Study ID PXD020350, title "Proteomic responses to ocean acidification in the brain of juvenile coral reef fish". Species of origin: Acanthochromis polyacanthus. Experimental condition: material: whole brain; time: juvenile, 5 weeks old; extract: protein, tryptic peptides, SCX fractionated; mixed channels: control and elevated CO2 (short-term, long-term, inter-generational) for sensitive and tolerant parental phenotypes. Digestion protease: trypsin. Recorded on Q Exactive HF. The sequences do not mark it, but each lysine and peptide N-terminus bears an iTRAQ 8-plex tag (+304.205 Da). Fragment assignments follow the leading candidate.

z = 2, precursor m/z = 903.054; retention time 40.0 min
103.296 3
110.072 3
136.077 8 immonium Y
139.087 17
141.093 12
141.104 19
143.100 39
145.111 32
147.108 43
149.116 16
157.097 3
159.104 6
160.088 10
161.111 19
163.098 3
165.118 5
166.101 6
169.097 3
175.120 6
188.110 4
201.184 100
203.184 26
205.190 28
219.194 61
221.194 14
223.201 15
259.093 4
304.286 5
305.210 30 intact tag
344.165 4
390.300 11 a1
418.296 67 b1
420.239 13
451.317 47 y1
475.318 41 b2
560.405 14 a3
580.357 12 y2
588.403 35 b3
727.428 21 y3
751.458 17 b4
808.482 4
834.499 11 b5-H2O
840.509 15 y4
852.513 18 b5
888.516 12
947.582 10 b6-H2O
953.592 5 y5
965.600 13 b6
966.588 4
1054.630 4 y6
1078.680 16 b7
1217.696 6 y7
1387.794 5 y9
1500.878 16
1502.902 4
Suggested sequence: LGIYTILFEK
Probability correct: 0.99
Molecular formula: C73[13C]14H141N17[15N]2O21; Theoretical neutral mass: 1804.0960 Da; Cleavages seen: 9 of 9; Source protein: Solute carrier family 25 member 11 (A0A3Q1EJX2); Residues: 89-98; Precursor neutral mass: 1804.093 Da; Order not shown by the fragments: none